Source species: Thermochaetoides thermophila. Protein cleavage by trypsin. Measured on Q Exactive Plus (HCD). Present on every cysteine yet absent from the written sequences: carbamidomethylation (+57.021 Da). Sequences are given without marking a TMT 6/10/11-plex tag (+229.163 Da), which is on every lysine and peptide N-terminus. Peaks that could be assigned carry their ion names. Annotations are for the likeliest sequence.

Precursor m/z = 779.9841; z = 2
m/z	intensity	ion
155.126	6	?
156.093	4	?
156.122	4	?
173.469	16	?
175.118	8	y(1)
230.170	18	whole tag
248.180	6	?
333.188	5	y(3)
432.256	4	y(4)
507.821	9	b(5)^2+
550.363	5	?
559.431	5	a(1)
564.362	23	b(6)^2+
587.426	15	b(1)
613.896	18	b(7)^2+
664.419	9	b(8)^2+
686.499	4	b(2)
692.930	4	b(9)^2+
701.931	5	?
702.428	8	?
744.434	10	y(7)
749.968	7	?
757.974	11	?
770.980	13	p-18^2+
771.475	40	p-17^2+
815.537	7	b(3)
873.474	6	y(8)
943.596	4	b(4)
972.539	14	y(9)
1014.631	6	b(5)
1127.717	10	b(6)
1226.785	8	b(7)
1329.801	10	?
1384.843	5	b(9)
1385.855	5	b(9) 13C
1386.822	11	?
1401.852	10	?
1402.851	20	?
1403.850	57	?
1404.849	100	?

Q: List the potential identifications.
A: KVEQALVTGR, probability 99%

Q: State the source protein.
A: ADP-ribosylhydrolase ARH3 (CTHT_0064750, G0SG22, Chaetomium thermophilum), residues 240 to 249.

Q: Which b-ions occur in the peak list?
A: b1, b2, b3, b4, b5, b6, b7, b8 and b9.

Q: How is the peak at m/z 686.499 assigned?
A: The signal at m/z 686.499 corresponds to b(2), namely the first 2 residues (KV), charge 1+.